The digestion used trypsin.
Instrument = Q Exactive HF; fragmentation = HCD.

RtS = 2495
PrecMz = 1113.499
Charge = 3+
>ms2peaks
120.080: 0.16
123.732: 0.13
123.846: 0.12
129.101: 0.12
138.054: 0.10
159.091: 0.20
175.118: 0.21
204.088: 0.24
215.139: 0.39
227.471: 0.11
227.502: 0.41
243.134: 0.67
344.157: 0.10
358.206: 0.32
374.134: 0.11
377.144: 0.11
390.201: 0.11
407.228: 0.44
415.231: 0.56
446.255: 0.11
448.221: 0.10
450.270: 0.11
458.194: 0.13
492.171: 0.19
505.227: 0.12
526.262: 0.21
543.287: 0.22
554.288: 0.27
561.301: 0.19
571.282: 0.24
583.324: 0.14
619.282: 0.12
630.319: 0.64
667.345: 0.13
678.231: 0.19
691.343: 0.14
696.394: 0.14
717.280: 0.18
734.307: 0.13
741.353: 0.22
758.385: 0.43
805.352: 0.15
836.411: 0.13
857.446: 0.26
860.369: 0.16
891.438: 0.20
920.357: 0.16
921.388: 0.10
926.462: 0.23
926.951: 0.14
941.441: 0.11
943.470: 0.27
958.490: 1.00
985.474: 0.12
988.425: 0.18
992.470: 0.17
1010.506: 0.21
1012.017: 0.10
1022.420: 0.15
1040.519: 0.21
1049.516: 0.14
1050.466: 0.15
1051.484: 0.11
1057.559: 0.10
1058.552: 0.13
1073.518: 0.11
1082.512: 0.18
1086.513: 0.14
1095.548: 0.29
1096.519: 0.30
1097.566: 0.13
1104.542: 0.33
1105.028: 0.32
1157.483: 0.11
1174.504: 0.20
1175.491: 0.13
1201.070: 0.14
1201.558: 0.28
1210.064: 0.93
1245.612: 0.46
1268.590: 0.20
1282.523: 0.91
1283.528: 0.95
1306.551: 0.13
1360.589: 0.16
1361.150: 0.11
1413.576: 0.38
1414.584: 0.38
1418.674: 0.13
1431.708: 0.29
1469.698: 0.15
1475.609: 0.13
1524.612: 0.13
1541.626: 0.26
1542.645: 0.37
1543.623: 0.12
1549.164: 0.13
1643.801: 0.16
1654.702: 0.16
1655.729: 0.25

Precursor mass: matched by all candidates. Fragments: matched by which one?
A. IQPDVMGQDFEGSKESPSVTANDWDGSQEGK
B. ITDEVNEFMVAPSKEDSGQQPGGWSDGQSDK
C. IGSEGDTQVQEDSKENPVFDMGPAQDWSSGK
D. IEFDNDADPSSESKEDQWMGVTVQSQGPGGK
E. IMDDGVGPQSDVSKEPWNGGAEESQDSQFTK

Candidate D, IEFDNDADPSSESKEDQWMGVTVQSQGPGGK.

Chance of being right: 99%
What each peak is:
mz,ion
120.080,Imm-F
129.101,y1-H2O
159.091,Imm-W
215.139,a2
243.134,b2
344.157,int QSQ
358.206,y4
377.144,int FDN
390.201,b3
415.231,y5
492.171,int FDND
505.227,b4
526.262,y6-NH3
543.287,y6
619.282,b5
630.319,y7
717.280,b6-NH3
734.307,b6
741.353,y8-NH3
758.385,y8
805.352,b7
857.446,y9
920.357,b8
958.490,y10
1040.519,y11-NH3
1057.559,y11
1097.566,y12-NH3
1201.070,y23-H2O++
1201.558,y23-NH3++
1210.064,y23++
1245.612,y13
1282.523,b23-NH3++
1360.589,y26++
1431.708,y14